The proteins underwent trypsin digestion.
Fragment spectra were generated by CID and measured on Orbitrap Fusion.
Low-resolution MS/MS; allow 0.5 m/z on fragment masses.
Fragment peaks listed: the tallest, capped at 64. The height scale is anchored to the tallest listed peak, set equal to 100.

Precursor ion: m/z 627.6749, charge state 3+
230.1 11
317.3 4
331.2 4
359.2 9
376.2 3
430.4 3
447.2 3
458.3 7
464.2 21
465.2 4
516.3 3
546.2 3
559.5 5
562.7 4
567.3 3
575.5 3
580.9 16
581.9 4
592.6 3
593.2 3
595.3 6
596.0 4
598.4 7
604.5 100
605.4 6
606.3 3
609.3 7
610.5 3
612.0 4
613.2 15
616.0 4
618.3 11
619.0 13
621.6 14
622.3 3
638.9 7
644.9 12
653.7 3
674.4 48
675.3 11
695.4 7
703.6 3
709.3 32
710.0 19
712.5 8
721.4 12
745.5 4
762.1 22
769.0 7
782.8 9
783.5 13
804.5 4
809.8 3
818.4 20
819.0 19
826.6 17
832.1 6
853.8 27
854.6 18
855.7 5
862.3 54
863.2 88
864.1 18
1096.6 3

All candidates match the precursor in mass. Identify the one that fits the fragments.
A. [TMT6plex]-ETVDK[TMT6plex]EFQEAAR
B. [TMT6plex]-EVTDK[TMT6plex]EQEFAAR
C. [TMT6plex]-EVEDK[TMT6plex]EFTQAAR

Candidate B, [TMT6plex]-EVTDK[TMT6plex]EQEFAAR. Matching the b and y ions to the spectrum gives 12 for A, 18 for B and 10 for C.

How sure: very high
Peaks accounted for:
- y_3, 317.3
- a_1, 331.2
- b_1, 359.2
- y_4-NH3, 447.2
- b_2, 458.3
- y_4, 464.2
- y_4 M+1, 465.2
- b_3, 559.5
- b_6++, 580.9
- y_5, 593.2
- y_8++, 604.5
- parent-H2O+++, 621.6
- b_7++, 644.9
- b_4, 674.4
- b_4 M+1, 675.3
- b_8++, 709.3
- y_10++, 712.5
- y_6, 721.4
- y_11++, 762.1
- b_9++, 782.8
- b_10++, 818.4
- b_11++, 853.8